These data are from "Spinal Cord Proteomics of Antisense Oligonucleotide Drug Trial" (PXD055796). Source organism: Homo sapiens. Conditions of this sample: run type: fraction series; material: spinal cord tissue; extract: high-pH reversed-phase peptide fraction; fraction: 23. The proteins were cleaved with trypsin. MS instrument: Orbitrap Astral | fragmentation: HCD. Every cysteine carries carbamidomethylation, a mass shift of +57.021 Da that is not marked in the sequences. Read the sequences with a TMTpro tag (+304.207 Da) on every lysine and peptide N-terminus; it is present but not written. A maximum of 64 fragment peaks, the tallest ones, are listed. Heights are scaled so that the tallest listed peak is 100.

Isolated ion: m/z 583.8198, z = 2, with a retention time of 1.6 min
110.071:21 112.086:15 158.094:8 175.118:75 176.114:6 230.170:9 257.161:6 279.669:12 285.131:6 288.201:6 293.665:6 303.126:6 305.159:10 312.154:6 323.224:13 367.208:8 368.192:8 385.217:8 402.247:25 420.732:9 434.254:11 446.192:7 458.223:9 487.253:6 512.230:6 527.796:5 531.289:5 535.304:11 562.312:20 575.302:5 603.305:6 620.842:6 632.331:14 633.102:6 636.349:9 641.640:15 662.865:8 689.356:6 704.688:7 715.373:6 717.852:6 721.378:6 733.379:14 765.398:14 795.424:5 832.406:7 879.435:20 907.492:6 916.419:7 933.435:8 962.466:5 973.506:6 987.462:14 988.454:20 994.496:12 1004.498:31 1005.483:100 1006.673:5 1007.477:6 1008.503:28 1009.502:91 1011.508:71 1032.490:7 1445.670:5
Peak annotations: 175.118: y1 +R; 288.201: y2 +I; 402.247: y3 +N; 531.289: y4 +E; 632.331: y5 +T; 733.379: y6 +T; 434.254: b1 +E; 535.304: b2 +T; 636.349: b3 +T; 765.398: b4 +E; 879.435: b5 +N; 158.094: y1-NH3; 385.217: y3-NH3; 715.373: y6-H2O; 575.302: precursor-NH3^2; 458.223: TENI internal; 112.086: imm R-NH3
Peptide: ETTENIR - firm
Modified residues: only the fixed ones
Species: Homo sapiens
Order taken from the database: none